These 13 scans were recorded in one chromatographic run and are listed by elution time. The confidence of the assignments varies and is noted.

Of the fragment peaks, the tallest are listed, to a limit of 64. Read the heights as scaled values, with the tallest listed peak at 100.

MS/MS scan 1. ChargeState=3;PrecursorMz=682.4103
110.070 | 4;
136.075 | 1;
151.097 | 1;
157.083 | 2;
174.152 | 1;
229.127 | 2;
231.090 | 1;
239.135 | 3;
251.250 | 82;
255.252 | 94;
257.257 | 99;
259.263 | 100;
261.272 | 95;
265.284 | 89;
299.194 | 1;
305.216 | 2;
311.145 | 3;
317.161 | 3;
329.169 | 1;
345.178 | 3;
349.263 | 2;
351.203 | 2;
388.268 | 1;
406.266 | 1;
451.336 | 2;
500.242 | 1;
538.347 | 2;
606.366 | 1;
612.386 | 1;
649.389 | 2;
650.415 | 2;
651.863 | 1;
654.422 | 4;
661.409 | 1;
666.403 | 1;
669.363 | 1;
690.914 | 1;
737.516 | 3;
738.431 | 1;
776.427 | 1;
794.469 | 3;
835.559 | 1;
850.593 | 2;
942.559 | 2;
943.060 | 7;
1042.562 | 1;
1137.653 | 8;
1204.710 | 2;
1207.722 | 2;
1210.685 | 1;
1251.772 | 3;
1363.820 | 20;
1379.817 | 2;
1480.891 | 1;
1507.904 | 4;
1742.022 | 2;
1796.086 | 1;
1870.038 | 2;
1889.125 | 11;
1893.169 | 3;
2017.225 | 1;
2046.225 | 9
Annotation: y2 +SK(+304.21) (538.347), y3 +Q (666.403), y4 +Q (794.469), b1 +(+304.21)-K(+304.21) (737.516), b2 +L (850.593), b6 (1251.772), b7 +Q (1379.817), b8 +Q (1507.904), y3-17 (649.389)
Candidate: (+304.21)-K(+304.21)LAGC(+57.02)LQQSK(+304.21) (confidence 90%)

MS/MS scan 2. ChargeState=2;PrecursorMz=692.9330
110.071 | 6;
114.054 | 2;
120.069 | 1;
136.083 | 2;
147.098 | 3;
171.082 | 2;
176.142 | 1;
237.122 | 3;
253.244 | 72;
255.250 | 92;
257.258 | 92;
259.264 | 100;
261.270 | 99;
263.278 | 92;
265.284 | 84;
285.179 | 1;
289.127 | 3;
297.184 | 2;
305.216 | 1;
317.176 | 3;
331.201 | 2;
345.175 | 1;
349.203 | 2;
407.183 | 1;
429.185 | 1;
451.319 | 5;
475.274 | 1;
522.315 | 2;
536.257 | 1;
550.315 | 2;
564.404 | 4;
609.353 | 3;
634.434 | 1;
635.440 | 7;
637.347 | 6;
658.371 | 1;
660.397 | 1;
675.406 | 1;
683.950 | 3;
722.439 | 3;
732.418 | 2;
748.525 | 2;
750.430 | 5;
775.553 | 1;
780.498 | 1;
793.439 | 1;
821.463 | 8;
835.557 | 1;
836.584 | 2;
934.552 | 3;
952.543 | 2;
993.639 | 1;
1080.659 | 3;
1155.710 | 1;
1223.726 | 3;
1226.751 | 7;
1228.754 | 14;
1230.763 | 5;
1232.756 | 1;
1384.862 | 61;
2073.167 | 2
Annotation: y1 +K(+304.21) (451.319), y2 +L (564.404), y3 +A (635.440), y4 +I (748.525), y5 +S (835.557), b3 +(+304.21)-SGT (550.315), b4 +S (637.347), b5 +I (750.430), b6 +A (821.463), b7 +L (934.552), b5-18 (732.418), a3 (522.315), a4 (609.353), a5 (722.439), precursor (1384.862), whole tag (305.216)
Candidate: (+304.21)-SGTSIALK(+304.21) (confidence 90%)

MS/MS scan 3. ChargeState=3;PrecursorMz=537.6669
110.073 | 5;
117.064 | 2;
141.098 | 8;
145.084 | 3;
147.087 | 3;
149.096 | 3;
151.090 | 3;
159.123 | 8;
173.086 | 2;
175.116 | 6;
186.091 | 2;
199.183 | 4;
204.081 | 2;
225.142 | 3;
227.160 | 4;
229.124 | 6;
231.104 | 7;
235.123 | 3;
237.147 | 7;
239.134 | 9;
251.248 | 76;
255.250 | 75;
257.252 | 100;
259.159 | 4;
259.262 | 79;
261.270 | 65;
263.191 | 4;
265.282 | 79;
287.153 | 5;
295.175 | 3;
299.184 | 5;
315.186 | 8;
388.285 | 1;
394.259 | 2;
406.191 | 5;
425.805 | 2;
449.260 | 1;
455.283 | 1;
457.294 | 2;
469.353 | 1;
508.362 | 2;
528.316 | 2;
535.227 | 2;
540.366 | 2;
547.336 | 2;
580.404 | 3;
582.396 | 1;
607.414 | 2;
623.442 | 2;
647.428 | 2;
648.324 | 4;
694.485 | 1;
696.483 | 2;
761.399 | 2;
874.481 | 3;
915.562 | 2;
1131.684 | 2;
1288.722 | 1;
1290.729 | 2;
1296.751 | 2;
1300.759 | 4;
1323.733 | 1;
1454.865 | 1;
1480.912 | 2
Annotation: y1 +R (175.116), y3 +C(+57.02)A (406.191), y4 +E (535.227), y5 +L (648.324), y6 +I (761.399), y7 +L (874.481), b2(2+) +(+304.21)-K(+304.21)L (425.805)
Candidate: (+304.21)-K(+304.21)LILEC(+57.02)AR (confidence 90%)

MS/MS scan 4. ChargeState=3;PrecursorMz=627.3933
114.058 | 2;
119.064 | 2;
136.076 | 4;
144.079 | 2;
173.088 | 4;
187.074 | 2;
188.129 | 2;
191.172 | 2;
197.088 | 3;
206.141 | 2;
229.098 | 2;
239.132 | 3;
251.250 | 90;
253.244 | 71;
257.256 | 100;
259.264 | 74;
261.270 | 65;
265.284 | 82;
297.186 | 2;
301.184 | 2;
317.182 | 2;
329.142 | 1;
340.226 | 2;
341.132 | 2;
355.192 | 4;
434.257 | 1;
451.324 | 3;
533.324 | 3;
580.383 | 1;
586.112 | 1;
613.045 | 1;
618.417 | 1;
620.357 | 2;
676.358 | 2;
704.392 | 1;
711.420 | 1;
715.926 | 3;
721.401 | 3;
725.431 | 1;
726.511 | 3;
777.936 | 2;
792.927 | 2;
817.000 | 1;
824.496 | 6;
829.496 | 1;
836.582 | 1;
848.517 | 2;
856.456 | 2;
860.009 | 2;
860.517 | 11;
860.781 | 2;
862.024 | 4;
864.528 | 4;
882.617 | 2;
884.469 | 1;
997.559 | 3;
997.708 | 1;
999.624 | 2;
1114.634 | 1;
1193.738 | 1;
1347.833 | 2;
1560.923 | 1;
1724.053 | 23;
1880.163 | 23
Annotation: y1 +K(+304.21) (451.324), y4(2+) +YIK(+304.21) (580.383), y6 +ST (1347.833), b1 +(+304.21)-E (434.257), b2 +V (533.324), b3 +S (620.357), b4 +T (721.401), b5 +Y (884.469), b6 +I (997.559), precursor (1880.163), Y immonium (136.076)
Candidate: (+304.21)-EVSTYIK(+304.21)K(+304.21) (confidence 90%)

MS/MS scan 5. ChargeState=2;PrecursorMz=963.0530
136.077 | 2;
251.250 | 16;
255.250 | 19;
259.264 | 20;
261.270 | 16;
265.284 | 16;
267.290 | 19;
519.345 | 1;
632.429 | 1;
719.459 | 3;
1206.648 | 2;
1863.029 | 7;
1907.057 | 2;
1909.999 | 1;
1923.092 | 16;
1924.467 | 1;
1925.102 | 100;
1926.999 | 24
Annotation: y9 (1206.648), b2 +(+304.21)-TI (519.345), b3 +L (632.429), b4 +S (719.459), precursor (1925.102)
Candidate: (+304.21)-TILSPSGSC(+57.02)GPIK(+304.21) (confidence 90%)

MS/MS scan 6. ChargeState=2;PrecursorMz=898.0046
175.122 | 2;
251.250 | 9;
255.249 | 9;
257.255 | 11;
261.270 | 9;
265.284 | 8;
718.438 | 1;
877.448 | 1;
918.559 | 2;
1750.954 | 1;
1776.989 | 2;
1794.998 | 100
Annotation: y1 +R (175.122), y7 (877.448), b4 (718.438), b6 +VT (918.559), precursor (1794.998)
Candidate: (+304.21)-NVTVVTPFTTQQR (confidence 90%)

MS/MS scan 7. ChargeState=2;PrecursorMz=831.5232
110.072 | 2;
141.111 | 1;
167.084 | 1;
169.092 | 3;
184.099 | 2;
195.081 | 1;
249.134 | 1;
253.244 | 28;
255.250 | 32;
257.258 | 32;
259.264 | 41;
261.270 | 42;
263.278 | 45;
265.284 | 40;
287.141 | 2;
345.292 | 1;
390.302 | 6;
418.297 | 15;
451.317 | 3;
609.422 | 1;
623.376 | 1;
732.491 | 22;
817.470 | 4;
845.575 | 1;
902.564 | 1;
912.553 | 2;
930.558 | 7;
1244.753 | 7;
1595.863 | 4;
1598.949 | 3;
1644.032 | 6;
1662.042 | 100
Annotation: y1 +K(+304.21) (451.317), y4 +PAL (732.491), y5 +I (845.575), y9 (1244.753), b1 +(+304.21)-I (418.297), b5 (817.470), b6 +I (930.558), a1 (390.302), a6 (902.564), precursor (1662.042)
Candidate: (+304.21)-IPNSTIPALK(+304.21) (confidence 90%)

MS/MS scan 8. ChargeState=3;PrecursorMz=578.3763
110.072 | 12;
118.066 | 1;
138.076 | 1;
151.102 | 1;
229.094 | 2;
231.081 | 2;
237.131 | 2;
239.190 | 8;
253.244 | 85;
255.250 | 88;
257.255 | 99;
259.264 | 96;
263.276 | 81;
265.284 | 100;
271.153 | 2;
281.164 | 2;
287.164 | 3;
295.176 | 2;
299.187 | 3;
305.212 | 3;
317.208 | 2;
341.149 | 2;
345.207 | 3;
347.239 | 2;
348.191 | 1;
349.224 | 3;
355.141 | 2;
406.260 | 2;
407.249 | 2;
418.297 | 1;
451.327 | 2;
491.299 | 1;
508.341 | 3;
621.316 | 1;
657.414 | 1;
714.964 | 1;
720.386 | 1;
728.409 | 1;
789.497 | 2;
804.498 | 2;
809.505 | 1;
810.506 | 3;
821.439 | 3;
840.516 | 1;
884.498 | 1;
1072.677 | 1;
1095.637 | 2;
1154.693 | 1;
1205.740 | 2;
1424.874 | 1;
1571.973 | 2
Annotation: y1 +K(+304.21) (451.327), y2 +G (508.341), y5(3+) +DLF (295.176), b1 +(+304.21)-L (418.297), whole tag (305.212)
Candidate: (+304.21)-LK(+304.21)DLFGK(+304.21) (confidence 90%)

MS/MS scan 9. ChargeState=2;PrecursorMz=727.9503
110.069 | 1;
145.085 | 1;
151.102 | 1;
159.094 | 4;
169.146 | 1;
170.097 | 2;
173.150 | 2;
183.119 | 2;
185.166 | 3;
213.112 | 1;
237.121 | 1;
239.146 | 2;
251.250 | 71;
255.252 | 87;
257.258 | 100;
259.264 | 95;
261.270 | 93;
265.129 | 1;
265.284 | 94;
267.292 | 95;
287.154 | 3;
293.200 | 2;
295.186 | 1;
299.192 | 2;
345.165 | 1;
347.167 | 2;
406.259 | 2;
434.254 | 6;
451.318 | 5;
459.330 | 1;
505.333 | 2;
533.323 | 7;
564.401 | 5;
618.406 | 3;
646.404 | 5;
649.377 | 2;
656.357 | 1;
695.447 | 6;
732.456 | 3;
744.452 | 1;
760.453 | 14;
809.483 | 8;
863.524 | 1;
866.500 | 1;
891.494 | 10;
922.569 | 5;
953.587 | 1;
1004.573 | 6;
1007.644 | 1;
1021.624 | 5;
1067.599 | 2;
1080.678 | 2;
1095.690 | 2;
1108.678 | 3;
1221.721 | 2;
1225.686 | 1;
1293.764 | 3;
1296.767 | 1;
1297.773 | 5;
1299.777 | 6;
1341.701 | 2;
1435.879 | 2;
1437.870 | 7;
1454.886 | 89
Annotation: y1 +K(+304.21) (451.318), y2 +L (564.401), y3 +M (695.447), y4 +N (809.483), y5 +L (922.569), y6 +V (1021.624), b1 +(+304.21)-E (434.254), b2 +V (533.323), b3 +L (646.404), b4 +N (760.453), b5 +M (891.494), b6 +L (1004.573), a1 (406.259), a2 (505.333), a3 (618.406), a4 (732.456), precursor (1454.886)
Candidate: (+304.21)-EVLNMLK(+304.21) (confidence 90%)

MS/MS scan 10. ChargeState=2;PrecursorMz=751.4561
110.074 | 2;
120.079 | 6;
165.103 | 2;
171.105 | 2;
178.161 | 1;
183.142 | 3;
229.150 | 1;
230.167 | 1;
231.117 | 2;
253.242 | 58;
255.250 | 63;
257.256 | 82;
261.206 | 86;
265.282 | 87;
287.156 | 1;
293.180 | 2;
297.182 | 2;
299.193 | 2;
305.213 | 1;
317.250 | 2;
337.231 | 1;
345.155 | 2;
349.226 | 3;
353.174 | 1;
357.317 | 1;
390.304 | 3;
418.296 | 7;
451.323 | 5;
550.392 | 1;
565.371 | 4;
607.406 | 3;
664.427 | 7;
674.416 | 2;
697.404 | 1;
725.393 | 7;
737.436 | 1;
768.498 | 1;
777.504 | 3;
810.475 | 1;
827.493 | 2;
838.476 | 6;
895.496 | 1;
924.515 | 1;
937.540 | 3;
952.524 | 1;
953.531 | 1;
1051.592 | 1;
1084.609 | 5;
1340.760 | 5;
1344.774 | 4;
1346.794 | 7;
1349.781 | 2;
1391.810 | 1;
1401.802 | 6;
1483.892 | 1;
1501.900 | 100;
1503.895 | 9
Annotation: y3 +GVK(+304.21) (607.406), y4 +G (664.427), y5 +L (777.504), y6 +C(+57.02) (937.540), y7 +F (1084.609), b1 +(+304.21)-I (418.296), b3 +FC(+57.02) (725.393), b4 +L (838.476), b5 +G (895.496), b6 +G (952.524), b7 +V (1051.592), a1 (390.304), a3 (697.404), precursor (1501.900), F immonium (120.079), whole tag (305.213)
Candidate: (+304.21)-IFC(+57.02)LGGVK(+304.21) (confidence 90%)

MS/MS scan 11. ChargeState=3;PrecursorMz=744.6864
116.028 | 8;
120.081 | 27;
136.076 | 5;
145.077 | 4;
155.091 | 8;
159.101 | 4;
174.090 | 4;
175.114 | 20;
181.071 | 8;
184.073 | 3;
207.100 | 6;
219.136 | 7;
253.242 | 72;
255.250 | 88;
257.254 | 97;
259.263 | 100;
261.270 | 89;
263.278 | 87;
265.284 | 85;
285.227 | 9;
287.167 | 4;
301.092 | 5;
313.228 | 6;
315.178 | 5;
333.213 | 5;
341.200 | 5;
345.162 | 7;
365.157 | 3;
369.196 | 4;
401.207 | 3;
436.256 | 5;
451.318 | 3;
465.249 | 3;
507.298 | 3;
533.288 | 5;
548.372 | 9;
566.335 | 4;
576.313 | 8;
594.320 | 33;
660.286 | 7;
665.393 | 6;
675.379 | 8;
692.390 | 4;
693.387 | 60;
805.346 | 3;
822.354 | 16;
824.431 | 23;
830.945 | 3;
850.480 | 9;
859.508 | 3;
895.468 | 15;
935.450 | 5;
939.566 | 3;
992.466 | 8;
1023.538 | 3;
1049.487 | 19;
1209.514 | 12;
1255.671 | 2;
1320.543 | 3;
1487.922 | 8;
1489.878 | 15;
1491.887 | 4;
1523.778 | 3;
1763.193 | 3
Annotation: y4 (533.288), y6 +EC(+57.02) (822.354), y7 +L (935.450), y8 +G (992.466), y9 +G (1049.487), y10 +C(+57.02) (1209.514), b1 +(+304.21)-M (436.256), b2 +A (507.298), b3 +S (594.320), b4 +V (693.387), b5 +M (824.431), b6 +A (895.468), b7 +Q (1023.538), y6-17 (805.346), y11-17 (1320.543), y11-18(2+) (660.286), b3-18 (576.313), b4-18 (675.379), a3 (566.335), a4 (665.393)
Candidate: (+304.21)-MASVMAQC(+57.02)GGLEC(+57.02)MLNR (confidence 99%)

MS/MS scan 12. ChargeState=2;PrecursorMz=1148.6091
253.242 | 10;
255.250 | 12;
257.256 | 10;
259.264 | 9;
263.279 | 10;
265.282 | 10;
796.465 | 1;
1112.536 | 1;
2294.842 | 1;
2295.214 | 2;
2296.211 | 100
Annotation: b5 (796.465), precursor (2296.211)
Candidate: (+304.21)-GSLFSLLYGEDC(+57.02)AQK(+304.21) (confidence 60%)

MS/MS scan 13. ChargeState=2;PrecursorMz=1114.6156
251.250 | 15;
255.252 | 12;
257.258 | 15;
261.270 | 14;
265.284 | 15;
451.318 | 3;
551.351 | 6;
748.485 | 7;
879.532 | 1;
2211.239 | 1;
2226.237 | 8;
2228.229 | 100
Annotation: y1 +K(+304.21) (451.318), y4 +PSL (748.485), y5 +M (879.532), b2 +(+304.21)-FV (551.351), precursor (2228.229)
Candidate: (+304.21)-FVPYYDLFMPSLK(+304.21) (confidence 80%) / (+304.21)-FVPYYDIFMPSLK(+304.21) (confidence 10%)
Mass alone cannot separate the I and L versions.

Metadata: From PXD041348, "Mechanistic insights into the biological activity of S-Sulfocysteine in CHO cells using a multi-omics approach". Sample: Cricetulus griseus. Sample conditions: run type: fraction series; strain: CHO-K1 GS; material: cells; extract: tryptic peptides, high pH reversed-phase fraction; fraction: fraction 4. The digestion used trypsin. Run on timsTOF Pro.